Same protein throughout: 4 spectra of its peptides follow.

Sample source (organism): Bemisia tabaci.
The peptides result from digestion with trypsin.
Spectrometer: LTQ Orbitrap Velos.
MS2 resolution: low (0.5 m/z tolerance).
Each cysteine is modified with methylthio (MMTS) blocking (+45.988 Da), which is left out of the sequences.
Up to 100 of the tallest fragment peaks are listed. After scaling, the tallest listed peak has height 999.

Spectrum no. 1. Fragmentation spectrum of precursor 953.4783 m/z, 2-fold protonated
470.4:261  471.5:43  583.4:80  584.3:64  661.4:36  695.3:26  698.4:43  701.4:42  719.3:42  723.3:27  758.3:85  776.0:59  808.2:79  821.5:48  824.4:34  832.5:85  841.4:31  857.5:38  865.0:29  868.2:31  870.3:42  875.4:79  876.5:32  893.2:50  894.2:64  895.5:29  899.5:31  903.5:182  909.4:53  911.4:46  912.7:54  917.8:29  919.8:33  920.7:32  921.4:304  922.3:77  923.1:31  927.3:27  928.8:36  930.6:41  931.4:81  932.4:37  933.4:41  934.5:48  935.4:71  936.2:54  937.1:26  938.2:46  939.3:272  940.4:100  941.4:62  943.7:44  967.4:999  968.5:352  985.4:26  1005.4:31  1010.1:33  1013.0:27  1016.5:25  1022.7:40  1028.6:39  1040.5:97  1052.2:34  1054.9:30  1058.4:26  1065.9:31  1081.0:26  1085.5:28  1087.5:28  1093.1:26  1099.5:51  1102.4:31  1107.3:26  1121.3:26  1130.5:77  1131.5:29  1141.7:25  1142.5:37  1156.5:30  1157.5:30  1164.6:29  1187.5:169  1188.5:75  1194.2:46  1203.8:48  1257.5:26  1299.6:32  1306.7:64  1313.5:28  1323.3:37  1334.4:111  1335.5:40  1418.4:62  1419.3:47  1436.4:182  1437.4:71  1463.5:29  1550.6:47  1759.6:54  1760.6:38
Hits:
* ELLSEM[Oxidation]GYPGDDIPIIK (prob. 0.99)
Labelled peaks: 470.4 y4; 583.4 y5; 698.4 y6; 870.3 y8; 967.4 y9; 1130.5 y10; 1187.5 y11; 1334.4 y12; 1463.5 y13; 1550.6 y14; 832.5 y15(2+); 719.3 b6; 939.3 b8; 1323.3 b12; 1436.4 b13; 758.3 b7-H2O; 921.4 b8-H2O; 471.5 y4 M+1; 922.3 b8-H2O M+1; 940.4 b8 M+1; 968.5 y9 M+1; 1131.5 y10 M+1; 1188.5 y11 M+1; 1335.5 y12 M+1; 1437.4 b13 M+1

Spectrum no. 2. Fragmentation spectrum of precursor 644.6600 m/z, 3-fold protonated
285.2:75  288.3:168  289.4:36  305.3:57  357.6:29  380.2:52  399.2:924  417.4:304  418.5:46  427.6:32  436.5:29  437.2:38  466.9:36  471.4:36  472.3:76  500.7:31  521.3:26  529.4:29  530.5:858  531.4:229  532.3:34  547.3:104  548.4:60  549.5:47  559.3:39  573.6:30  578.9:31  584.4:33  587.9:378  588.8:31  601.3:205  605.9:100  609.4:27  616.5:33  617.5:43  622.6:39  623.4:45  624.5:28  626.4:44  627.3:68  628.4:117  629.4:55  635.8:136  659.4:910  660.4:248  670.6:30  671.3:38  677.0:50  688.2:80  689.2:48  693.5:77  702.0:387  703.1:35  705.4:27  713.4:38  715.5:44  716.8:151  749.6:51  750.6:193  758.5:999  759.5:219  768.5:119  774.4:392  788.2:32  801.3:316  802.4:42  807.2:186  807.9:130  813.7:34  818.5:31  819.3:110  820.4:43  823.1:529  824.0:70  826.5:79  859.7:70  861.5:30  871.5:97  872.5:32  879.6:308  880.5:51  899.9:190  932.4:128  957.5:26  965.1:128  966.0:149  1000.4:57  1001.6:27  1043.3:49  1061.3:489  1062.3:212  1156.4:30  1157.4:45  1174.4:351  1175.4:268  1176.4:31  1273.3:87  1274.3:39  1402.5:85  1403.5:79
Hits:
* VDAADSEMLELVEIEIR (prob. 0.99)
Labelled peaks: 288.3 y2; 417.4 y3; 530.5 y4; 659.4 y5; 758.5 y6; 871.5 y7; 859.7 y15(2+); 472.3 b5; 559.3 b6; 819.3 b8; 932.4 b9; 1061.3 b10; 1174.4 b11; 587.9 b11(2+); 1402.5 b13; 702.0 b13(2+); 823.1 b15(2+); 879.6 b16(2+); 628.4 b12-H2O(2+); 418.5 y3 M+1; 660.4 y5 M+1; 759.5 y6 M+1; 820.4 b8 M+1; 872.5 y7 M+1; 1062.3 b10 M+1; 1175.4 b11 M+1; 1403.5 b13 M+1

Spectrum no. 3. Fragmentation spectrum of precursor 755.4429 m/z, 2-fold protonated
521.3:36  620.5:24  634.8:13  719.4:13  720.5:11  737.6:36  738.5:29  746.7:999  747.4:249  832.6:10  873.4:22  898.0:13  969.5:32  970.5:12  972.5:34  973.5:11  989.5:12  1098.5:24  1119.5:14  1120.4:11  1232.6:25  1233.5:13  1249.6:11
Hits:
* QIGIEHLVVFINK (prob. 0.99)
Labelled peaks: 521.3 y4; 620.5 y5; 969.5 y8; 1098.5 y9; 873.4 b8-NH3; 972.5 b9-NH3; 1232.6 b11-NH3; 746.7 precursor-H2O(2+); 747.4 precursor-NH3(2+); 970.5 y8 M+1; 973.5 b9-NH3 M+1; 1233.5 b11-NH3 M+1

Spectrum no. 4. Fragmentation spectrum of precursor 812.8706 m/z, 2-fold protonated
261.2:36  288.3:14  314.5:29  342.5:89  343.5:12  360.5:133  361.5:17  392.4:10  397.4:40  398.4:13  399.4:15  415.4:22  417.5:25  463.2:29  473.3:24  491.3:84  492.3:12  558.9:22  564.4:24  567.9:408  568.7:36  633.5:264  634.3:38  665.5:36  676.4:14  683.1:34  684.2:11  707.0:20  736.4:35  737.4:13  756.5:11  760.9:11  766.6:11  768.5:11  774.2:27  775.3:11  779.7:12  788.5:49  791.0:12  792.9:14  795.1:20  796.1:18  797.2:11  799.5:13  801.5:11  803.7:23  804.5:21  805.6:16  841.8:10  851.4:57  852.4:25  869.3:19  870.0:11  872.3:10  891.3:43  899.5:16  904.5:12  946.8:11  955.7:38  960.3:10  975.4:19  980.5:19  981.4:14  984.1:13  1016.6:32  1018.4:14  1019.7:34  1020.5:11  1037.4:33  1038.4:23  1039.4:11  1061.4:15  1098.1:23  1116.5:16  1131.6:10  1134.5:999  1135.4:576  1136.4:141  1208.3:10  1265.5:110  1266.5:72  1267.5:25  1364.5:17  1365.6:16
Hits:
* EMVMPGEDATFEIR (prob. 0.99)
Labelled peaks: 564.4 y4; 665.5 y5; 736.4 y6; 851.4 y7; 1037.4 y9; 1134.5 y10; 567.9 y10(2+); 1265.5 y11; 633.5 y11(2+); 683.1 y12(2+); 261.2 b2; 491.3 b4; 774.2 b7; 473.3 b4-H2O; 463.2 a4; 360.5 b3 or y6-NH3(2+); 492.3 b4 M+1; 737.4 y6 M+1; 775.3 b7 M+1; 852.4 y7 M+1; 1038.4 y9 M+1; 1135.4 y10 M+1; 1266.5 y11 M+1

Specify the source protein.
Elongation factor Tu (BEMITA_LOCUS9145, A0A9P0F3I3).

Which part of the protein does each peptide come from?
QIGIEHLVVFINK (177-189), VDAADSEMLELVEIEIR (190-206), ELLSEMGYPGDDIPIIK (207-223), EMVMPGEDATFEIR (400-413).

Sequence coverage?
13% (61 of 477 residues).